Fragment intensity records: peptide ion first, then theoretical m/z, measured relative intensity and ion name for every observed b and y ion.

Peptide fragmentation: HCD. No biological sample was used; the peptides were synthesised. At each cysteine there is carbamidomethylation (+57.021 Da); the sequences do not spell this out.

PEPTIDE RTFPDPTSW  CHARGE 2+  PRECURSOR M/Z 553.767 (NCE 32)
205.097	44	y1+
258.156	1	b2+
292.129	39	y2+
309.156	2	b5++
357.682	1	b6++
393.177	2	y3+
405.224	11	b3+
408.206	1	b7++
490.230	6	y4+
502.277	1	b4+
617.304	100	b5+
702.309	1	y6+
714.357	5	b6+
815.405	27	b7+
902.437	33	b8+

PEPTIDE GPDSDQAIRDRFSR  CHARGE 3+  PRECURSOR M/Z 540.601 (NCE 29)
155.081	36	b2+
175.119	28	y1+
270.108	33	b3+
283.164	90	y4++
340.677	8	y5++
357.140	8	b4+
409.219	10	y3+
418.728	8	y6++
472.167	36	b5+
510.789	8	y8++
574.818	100	y9++
606.292	10	b11++
632.331	23	y10++
675.847	38	y11++
733.361	100	y12++
1055.475	26	b10+

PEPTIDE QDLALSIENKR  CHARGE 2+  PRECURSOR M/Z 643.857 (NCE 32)
175.119	15	y1+
244.093	38	b2+
303.214	4	y2+
357.177	34	b3+
373.711	6	y6++
417.257	12	y3+
428.214	18	b4+
430.253	10	y7++
465.772	9	y8++
522.314	13	y9++
541.298	2	b5+
546.299	22	y4+
579.828	5	y10++
659.383	24	y5+
746.416	100	y6+
859.500	58	y7+
930.537	47	y8+
1043.621	21	y9+
1158.648	6	y10+

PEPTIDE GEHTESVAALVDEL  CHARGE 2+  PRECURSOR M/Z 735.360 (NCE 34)
132.102	13	y1+
187.071	4	b2+
261.145	5	y2+
324.130	6	b3+
376.171	7	y3+
406.183	10	b8++
425.178	7	b4+
441.701	12	b9++
475.240	4	y4+
498.243	5	b10++
554.221	10	b5+
641.253	12	b6+
740.321	18	b7+
811.358	44	b8+
882.395	100	b9+
995.479	43	b10+
1094.548	8	b11+
1209.575	3	b12+

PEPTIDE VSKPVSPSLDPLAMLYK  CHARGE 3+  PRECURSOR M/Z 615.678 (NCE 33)
147.113	14	y1+
187.108	12	b2+
310.176	22	y2+
315.203	5	b3+
348.208	8	b7++
369.715	2	y6++
391.724	6	b8++
412.255	11	b4+
418.241	82	y7++
423.260	16	y3+
448.266	2	b9++
475.754	4	y8++
505.779	3	b10++
511.324	8	b5+
554.301	18	y4+
598.356	23	b6+
624.339	7	y11++
625.338	49	y5+
695.409	1	b7+
738.422	25	y6+
765.915	3	y14++
782.441	23	b8+
829.963	2	y15++
835.475	100	y7+
873.479	2	y16++
895.525	4	b9+
950.502	27	y8+
1010.552	15	b10+
1063.586	6	y9+
1150.618	4	y10+
1247.670	2	y11+
1334.702	2	y12+

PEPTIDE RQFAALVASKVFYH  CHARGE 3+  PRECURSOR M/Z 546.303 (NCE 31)
156.077	100	y1+
252.140	3	b4++
287.658	4	b5++
319.140	16	y2+
344.200	8	b6++
347.190	3	y5++
390.706	8	y6++
393.735	8	b7++
426.224	13	y7++
429.253	1	b8++
432.235	3	b3+
466.208	12	y3+
475.758	10	y8++
503.272	6	b4+
532.300	3	y9++
565.277	14	y4+
574.310	60	b5+
586.351	6	b11++
659.885	5	b12++
687.394	71	b6+
693.372	8	y5+
741.417	4	b13++
780.404	18	y6+
786.462	23	b7+
851.441	26	y7+
857.499	12	b8+
944.531	9	b9+
950.509	6	y8+
1072.626	1	b10+

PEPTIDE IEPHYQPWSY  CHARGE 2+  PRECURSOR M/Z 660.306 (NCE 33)
182.081	100	y1+
243.134	25	b2+
269.113	84	y2+
384.687	8	b6++
433.214	8	b7++
477.246	18	b4+
552.245	19	y4+
640.309	34	b5+
768.367	93	b6+
865.420	10	b7+
1051.500	16	b8+
1077.479	11	y8+
1138.532	7	b9+
1206.521	3	y9+

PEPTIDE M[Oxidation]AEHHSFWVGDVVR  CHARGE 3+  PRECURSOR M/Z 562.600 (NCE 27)
175.119	7	y1+
219.080	3	b2+
322.690	3	y6++
355.140	7	b6++
373.256	9	y3+
428.674	12	b7++
488.283	7	y4+
521.714	42	b8++
545.304	100	y5+
571.248	19	b9++
599.759	1	b10++
622.240	1	b5+
644.373	39	y6+
657.272	1	b11++
669.839	3	y11++
709.272	3	b6+
734.360	6	y12++
769.879	6	y13++
830.452	22	y7+
856.341	19	b7+
977.520	6	y8+
1042.420	6	b8+

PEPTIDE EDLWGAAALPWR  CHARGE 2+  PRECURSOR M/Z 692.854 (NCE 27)
175.119	4	y1+
245.077	23	b2+
358.161	24	b3+
361.198	1	y2+
458.251	48	y3+
514.277	4	y9++
544.240	9	b4+
570.819	2	y10++
571.335	22	y4+
601.262	5	b5+
642.372	31	y5+
672.299	5	b6+
713.409	43	y6+
743.336	6	b7+
784.446	22	y7+
814.373	7	b8+
841.468	100	y8+
927.457	3	b9+
1027.547	36	y9+
1140.631	2	y10+